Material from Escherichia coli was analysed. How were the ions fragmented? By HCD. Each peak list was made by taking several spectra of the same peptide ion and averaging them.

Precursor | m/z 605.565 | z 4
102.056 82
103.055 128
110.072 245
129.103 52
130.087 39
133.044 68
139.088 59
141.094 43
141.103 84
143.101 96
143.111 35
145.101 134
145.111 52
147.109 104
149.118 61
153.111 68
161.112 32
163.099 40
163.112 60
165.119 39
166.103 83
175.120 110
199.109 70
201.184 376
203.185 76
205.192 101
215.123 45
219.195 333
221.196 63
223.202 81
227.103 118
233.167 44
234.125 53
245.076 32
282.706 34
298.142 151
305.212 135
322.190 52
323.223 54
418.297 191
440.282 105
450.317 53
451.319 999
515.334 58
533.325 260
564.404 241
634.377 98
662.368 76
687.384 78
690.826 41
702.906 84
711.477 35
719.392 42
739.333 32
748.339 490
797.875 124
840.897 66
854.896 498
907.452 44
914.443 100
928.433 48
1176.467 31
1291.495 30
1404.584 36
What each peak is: 102.056 = immonium E; 133.044 = immonium C(cam); 245.076 = int. DE; 282.706 = y_2^2; 305.212 = tag ion; 418.297 = b_1; 451.319 = y_1; 533.325 = b_2; 564.404 = y_2; 634.377 = a_3; 662.368 = b_3; 690.826 = b_9^2; 711.477 = y_3; 719.392 = b_4; 739.333 = b_10-H2O^2; 748.339 = b_10^2; 797.875 = b_11^2; 854.896 = b_12^2; 928.433 = b_13^2
Proposed peptide: [iTRAQ8plex]-LDEGC[Carbamidomethyl]TERDDVNFLK[iTRAQ8plex]
P(correct): 99%
Mods: an iTRAQ 8-plex tag on the N-terminus, carbamidomethylation on C5 and an iTRAQ 8-plex tag on K15 | Monoisotopic mass: 2418.2310 Da | Species: Escherichia coli | Order not fixed by the main ion series: C5-D9